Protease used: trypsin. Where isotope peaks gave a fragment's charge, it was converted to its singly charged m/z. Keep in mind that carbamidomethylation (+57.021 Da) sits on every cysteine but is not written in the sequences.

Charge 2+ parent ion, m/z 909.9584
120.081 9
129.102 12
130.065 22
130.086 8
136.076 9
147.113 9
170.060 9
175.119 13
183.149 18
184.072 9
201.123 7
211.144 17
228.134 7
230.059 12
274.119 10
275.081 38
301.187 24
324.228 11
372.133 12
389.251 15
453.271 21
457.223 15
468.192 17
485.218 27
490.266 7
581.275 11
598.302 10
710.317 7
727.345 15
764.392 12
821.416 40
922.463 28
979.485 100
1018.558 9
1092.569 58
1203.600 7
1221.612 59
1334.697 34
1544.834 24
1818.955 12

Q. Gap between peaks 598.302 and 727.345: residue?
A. The step is 129.043; glutamate (E) has residue mass 129.043 and matches it.

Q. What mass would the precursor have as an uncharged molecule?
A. 1817.902 Da, i.e. (m/z − 1.00728) × 2.

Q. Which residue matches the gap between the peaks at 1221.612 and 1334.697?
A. Gap: 113.085 | Match: leucine or isoleucine (L/I) | Residue mass: 113.084

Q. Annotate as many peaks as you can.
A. 175.119 is y1, 389.251 is y3, 764.392 is y6, 821.416 is y7, 922.463 is y8, 979.485 is y9, 1092.569 is y10, 1221.612 is y11, 1334.697 is y12, 1544.834 is y14, 275.081 is b2, 372.133 is b3, 485.218 is b4, 598.302 is b5, 727.345 is b6, 1203.600 is y11-H2O, 468.192 is b4-NH3, 581.275 is b5-NH3, 710.317 is b6-NH3, 457.223 is a4, 183.149 is internal PL-CO, 211.144 is internal PL, 324.228 is internal PLL, 453.271 is internal PLLE, 136.076 is Imm-Y

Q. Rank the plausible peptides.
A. CNPLLELGTGPYN[Deamidated]TIR - 0.98

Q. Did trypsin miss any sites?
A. No.